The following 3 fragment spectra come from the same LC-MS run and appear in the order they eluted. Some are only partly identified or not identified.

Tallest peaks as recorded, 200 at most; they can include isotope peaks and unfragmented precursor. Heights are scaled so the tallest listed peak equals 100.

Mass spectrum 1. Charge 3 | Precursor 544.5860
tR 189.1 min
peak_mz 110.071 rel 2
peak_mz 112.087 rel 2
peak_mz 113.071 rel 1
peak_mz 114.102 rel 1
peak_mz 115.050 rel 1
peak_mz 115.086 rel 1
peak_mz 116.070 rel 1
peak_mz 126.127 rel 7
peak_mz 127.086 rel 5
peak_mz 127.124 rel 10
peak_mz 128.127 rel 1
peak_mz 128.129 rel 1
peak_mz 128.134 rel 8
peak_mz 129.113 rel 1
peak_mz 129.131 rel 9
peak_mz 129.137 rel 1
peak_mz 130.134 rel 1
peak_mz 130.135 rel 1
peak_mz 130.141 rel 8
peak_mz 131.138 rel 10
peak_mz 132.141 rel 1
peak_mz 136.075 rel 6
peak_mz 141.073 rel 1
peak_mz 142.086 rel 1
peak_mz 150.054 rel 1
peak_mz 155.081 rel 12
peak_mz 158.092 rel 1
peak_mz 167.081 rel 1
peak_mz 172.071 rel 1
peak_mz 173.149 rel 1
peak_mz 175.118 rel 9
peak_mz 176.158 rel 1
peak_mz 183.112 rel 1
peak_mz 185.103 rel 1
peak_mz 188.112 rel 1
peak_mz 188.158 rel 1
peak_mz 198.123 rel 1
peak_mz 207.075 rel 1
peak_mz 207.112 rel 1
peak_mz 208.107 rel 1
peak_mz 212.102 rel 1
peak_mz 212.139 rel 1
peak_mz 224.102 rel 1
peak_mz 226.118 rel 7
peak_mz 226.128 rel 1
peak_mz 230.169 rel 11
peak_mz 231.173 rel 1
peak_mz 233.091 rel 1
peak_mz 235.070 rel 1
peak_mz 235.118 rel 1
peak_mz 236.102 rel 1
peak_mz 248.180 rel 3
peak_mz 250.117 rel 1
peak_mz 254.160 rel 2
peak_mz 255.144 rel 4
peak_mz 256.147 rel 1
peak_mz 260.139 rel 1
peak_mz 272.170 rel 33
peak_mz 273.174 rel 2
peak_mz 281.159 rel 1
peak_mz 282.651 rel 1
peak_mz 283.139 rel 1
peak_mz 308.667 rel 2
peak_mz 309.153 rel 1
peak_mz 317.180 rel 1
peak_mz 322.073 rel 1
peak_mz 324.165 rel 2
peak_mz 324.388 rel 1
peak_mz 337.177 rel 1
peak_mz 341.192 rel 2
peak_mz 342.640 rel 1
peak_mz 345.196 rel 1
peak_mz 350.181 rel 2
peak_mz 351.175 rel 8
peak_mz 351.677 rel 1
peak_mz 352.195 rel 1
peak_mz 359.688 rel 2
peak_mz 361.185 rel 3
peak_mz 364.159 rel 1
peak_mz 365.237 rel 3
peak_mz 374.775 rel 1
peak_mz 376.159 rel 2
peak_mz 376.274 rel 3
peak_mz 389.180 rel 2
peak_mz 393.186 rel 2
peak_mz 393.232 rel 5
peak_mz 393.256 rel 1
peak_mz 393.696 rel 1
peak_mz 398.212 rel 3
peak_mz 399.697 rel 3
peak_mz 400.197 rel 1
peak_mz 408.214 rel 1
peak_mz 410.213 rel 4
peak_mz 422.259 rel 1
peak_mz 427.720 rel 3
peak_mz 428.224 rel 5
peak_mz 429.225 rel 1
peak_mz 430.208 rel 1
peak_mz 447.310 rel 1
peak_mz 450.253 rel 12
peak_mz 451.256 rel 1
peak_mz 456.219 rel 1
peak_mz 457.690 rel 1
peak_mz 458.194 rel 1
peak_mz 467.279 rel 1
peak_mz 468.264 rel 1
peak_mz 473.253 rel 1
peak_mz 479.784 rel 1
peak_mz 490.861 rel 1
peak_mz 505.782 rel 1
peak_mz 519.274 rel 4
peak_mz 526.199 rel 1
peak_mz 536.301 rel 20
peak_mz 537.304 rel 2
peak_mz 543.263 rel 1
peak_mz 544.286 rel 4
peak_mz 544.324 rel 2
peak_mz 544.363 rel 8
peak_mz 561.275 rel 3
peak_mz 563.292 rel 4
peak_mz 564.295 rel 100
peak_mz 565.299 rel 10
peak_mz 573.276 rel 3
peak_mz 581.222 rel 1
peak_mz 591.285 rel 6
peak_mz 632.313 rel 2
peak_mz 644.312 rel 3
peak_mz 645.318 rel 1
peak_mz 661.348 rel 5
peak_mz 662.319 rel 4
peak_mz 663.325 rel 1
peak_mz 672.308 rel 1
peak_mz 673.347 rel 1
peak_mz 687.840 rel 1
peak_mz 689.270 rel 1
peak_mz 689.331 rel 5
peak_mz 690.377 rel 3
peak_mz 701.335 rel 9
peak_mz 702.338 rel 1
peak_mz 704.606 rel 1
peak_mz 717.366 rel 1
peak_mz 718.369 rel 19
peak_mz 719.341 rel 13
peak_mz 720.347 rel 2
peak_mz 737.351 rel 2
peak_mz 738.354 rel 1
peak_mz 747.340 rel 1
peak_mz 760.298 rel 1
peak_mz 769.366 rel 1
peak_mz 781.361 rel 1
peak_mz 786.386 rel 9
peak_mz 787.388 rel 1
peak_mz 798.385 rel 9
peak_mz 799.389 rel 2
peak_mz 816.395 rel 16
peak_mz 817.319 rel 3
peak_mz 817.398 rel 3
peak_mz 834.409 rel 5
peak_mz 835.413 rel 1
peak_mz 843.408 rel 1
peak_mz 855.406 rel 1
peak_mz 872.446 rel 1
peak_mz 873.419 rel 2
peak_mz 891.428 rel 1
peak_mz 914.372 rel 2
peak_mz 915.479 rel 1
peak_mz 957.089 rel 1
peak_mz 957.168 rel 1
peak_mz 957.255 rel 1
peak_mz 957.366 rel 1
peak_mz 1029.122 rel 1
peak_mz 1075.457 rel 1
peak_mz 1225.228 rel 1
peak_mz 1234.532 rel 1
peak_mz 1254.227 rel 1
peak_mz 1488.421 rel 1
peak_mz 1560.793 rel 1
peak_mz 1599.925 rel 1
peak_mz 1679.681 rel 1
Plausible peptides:
1) [TMT6plex]-YGNPGPGAYSS[Phospho]PR, 95%
Fragment ions:
112.087 → immonium R-NH3
126.127 → tag reporter
127.086 → internal-PG-CO
127.124 → tag reporter
128.127 → tag reporter
128.129 → tag reporter
128.134 → tag reporter
129.113 → immonium R
129.131 → tag reporter
129.137 → tag reporter
130.134 → tag reporter
130.135 → tag reporter
130.141 → tag reporter
131.138 → tag reporter
132.141 → tag reporter+i
136.075 → immonium Y
155.081 → internal-PG
158.092 → y_1-NH3
172.071 → internal-GN
175.118 → y_1
212.102 → internal-NP
226.118 → internal-PGA
230.169 → tag ion
231.173 → tag ion+i
254.160 → y_2-H2O
255.144 → y_2-NH3
256.147 → y_2-NH3+i
272.170 → y_2
273.174 → y_2+i
283.139 → internal-GPGA
309.153 → internal-PGPG
341.192 → y_3-H3PO4
365.237 → a_1
389.180 → internal-PGAY
393.232 → b_1
422.259 → a_2
428.224 → y_4-H3PO4
429.225 → y_4-H3PO4+i
450.253 → b_2
451.256 → b_2+i
457.690 → y_8²⁺
458.194 → y_8²⁺+i
526.199 → y_4
536.301 → a_3
537.304 → a_3+i
564.295 → b_3
565.299 → b_3+i
591.285 → y_5-H3PO4
661.348 → b_4
662.319 → y_6-H3PO4
663.325 → y_6-H3PO4+i
690.377 → a_5
701.335 → b_5-NH3
702.338 → b_5-NH3+i
718.369 → b_5
719.341 → y_7-H3PO4
720.347 → y_7-H3PO4+i
760.298 → y_6
816.395 → y_8-H3PO4
817.319 → y_7
817.398 → y_8-H3PO4+i
872.446 → b_7
873.419 → y_9-H3PO4
914.372 → y_8

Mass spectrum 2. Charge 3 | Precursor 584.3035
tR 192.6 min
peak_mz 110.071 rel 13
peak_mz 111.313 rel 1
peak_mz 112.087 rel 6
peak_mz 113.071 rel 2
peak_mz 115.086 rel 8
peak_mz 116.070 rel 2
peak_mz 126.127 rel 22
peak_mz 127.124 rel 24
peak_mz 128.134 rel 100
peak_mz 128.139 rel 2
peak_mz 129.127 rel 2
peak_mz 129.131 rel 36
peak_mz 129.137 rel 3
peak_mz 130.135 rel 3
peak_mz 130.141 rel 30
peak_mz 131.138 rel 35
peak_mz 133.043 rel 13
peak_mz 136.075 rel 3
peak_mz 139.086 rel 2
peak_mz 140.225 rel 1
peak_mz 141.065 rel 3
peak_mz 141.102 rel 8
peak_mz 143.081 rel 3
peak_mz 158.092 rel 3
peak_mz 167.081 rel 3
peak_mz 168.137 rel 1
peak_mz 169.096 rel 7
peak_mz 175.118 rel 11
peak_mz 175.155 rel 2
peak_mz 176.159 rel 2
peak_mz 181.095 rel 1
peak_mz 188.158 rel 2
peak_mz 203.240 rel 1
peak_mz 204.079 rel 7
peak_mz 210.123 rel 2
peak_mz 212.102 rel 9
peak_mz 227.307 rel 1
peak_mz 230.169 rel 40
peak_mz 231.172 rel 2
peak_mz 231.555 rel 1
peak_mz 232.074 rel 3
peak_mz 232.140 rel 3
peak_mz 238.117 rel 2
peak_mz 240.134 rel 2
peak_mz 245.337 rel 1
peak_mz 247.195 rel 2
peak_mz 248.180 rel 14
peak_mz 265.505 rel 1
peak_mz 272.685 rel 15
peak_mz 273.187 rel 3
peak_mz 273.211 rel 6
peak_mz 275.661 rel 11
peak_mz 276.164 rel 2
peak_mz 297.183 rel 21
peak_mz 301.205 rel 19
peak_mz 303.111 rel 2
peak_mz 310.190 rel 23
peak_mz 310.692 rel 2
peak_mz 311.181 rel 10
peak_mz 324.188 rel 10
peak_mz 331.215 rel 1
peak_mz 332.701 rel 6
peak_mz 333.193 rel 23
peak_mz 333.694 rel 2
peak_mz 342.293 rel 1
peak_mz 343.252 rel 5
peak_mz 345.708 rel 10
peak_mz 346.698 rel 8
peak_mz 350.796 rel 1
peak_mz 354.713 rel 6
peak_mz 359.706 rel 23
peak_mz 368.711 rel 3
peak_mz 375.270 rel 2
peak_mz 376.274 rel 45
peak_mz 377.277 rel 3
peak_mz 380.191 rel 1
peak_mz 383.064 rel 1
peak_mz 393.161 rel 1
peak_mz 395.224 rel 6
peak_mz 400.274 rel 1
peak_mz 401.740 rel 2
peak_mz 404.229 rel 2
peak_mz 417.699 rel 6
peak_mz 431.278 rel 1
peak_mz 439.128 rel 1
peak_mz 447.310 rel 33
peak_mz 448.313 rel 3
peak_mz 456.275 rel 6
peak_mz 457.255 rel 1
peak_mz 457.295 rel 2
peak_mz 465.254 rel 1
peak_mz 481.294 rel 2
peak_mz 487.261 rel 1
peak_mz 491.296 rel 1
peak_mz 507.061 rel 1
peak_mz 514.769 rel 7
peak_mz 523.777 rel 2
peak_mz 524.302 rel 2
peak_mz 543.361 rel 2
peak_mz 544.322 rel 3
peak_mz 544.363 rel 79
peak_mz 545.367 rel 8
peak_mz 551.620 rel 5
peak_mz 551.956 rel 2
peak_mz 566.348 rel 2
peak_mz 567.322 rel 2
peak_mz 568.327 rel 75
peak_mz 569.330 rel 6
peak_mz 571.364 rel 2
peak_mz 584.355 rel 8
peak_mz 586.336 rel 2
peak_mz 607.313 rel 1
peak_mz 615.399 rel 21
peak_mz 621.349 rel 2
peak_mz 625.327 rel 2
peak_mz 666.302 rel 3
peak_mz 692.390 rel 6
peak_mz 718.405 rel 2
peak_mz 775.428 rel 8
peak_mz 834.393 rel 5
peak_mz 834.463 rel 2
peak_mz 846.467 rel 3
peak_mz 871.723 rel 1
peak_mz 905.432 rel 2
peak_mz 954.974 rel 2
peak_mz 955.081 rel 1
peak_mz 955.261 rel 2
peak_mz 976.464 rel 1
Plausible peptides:
1) [TMT6plex]-APTS[Phospho]PAAAC[Carbamidomethyl]APAK[TMT6plex], 75%
2) [TMT6plex]-APT[Phospho]SPAAAC[Carbamidomethyl]APAK[TMT6plex], 20%
Too few site-determining ions to place the modification firmly.
Fragment ions under the best match:
115.086 → internal-AA-CO
126.127 → tag reporter
127.124 → tag reporter
128.134 → tag reporter
128.139 → tag reporter
129.127 → tag reporter
129.131 → tag reporter
129.137 → tag reporter
130.135 → tag reporter
130.141 → tag reporter
131.138 → tag reporter
133.043 → immonium C(cam)
141.102 → internal-PA-CO
143.081 → internal-AA
169.096 → internal-PA
204.079 → internal-AC[Carbamidomethyl]-CO
230.169 → tag ion
231.172 → tag ion+i
232.074 → internal-AC[Carbamidomethyl]
240.134 → internal-PAA
272.685 → y_3²⁺
273.187 → y_3²⁺+i
273.211 → a_1
301.205 → b_1
303.111 → internal-AAC[Carbamidomethyl]
376.274 → y_1
377.277 → y_1+i
447.310 → y_2
448.313 → y_2+i
481.294 → b_3-H2O
544.363 → y_3
545.367 → y_3+i
568.327 → b_4-H3PO4
569.330 → b_4-H3PO4+i
615.399 → y_4
666.302 → b_4
775.428 → y_5
834.393 → b_6
846.467 → y_6
905.432 → b_7
976.464 → b_8

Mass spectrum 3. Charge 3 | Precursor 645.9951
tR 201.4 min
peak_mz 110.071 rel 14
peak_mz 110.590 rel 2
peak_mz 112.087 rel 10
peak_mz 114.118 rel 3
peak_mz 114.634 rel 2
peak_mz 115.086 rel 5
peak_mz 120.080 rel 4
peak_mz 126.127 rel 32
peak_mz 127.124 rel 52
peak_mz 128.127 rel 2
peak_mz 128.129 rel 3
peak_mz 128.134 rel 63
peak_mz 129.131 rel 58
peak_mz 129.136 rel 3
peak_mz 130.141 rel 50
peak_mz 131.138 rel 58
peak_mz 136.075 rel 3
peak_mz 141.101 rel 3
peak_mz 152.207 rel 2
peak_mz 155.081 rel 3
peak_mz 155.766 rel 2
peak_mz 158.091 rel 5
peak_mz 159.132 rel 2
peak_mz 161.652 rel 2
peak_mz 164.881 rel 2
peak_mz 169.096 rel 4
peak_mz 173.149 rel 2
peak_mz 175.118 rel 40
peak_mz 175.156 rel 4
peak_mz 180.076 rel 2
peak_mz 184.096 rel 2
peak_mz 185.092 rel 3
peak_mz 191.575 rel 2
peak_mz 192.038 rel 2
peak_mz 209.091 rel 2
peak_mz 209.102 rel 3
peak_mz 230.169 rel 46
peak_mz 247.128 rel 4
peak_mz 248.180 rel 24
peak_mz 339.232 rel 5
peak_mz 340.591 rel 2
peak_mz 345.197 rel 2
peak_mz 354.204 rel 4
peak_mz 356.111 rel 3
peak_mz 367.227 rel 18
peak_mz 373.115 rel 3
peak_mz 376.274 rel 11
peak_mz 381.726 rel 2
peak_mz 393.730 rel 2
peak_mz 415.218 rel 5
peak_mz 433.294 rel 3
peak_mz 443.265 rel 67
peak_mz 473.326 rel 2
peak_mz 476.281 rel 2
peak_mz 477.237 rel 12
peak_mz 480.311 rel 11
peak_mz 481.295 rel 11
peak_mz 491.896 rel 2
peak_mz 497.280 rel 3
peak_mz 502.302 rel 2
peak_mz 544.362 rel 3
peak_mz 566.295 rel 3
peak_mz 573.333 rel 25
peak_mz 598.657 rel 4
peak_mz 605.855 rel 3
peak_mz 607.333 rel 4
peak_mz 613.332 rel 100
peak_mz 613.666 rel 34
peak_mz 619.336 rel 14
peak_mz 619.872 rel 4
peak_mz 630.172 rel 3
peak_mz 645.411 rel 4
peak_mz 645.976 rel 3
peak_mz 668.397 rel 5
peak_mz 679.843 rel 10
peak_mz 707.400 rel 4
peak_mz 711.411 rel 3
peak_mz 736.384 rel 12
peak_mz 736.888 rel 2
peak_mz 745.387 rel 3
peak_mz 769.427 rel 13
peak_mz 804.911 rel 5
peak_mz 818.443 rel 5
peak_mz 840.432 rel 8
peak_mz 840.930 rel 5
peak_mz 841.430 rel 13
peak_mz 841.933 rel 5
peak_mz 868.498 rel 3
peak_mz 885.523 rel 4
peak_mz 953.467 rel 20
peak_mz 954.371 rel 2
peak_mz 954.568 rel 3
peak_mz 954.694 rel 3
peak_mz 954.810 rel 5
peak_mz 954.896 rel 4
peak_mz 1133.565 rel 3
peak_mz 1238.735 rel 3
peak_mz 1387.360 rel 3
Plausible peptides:
1) [TMT6plex]-HLTGS[Phospho]MDVGRPSTLR, 60%
2) [TMT6plex]-HLT[Phospho]GSMDVGRPSTLR, 40%
Too few site-determining ions to place the modification firmly.
Fragment ions under the best match:
110.071 → immonium H
112.087 → immonium R-NH3
126.127 → tag reporter
127.124 → tag reporter
128.127 → tag reporter
128.129 → tag reporter
128.134 → tag reporter
129.131 → tag reporter
129.136 → tag reporter
130.141 → tag reporter
131.138 → tag reporter
158.091 → y_1-NH3
175.118 → y_1
185.092 → internal-PS
230.169 → tag ion
339.232 → a_1
354.204 → b_5-H3PO4²⁺
367.227 → b_1
393.730 → y_7²⁺
443.265 → y_8²⁺
476.281 → y_4
477.237 → b_7-H3PO4²⁺
480.311 → b_2
566.295 → y_10²⁺
573.333 → y_5
613.332 → prec-H3PO4³⁺
613.666 → prec-H3PO4³⁺+i
679.843 → y_13-H3PO4²⁺
707.400 → b_5-H3PO4
736.384 → y_14-H3PO4²⁺
736.888 → y_14-H3PO4²⁺+i
769.427 → y_7-NH3
868.498 → y_8-NH3
885.523 → y_8
953.467 → b_7-H3PO4

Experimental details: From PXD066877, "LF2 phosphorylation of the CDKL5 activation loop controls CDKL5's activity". Material from Chlamydomonas reinhardtii was analysed. Experimental condition: method: TMT 6-plex, Q Exactive Plus. Proteins were proteolysed with trypsin. Fragmentation technique: HCD.